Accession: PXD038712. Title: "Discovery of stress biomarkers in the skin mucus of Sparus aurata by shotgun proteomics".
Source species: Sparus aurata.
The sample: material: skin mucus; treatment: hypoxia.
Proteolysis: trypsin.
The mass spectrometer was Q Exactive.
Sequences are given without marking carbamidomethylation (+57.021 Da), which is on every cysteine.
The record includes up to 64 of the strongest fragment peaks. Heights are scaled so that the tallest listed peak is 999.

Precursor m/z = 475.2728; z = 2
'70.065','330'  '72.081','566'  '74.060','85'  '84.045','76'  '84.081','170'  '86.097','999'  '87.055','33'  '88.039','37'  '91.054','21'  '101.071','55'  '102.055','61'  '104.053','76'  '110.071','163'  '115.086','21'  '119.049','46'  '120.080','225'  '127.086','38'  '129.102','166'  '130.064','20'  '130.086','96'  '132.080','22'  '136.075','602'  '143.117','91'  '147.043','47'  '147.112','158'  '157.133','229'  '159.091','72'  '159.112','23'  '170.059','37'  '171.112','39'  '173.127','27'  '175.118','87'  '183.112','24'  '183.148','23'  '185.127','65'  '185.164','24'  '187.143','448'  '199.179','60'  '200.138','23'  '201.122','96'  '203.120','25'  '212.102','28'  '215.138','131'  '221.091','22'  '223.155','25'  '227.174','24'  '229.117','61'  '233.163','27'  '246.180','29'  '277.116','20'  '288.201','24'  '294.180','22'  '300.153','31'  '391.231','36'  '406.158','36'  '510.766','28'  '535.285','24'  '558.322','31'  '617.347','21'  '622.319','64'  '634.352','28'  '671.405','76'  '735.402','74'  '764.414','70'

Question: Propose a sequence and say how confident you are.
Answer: TLLSM(ox)AGIK [99%]

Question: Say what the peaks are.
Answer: {"y1": 147.11, "y5": 535.29, "y6": 622.32, "y7": 735.40, "b2": 215.14, "y1-H2O": 129.10, "y1-NH3": 130.09, "y6-CH4SO": 558.32, "y7-CH4SO": 671.41, "a1": 74.06, "a2": 187.14, "Imm-K-NH3": 84.08, "Imm-L/I": 86.10, "Imm-M": 104.05}

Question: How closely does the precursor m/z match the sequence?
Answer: The calculated value is m/z 475.2730, and the resulting error is -0.4 ppm.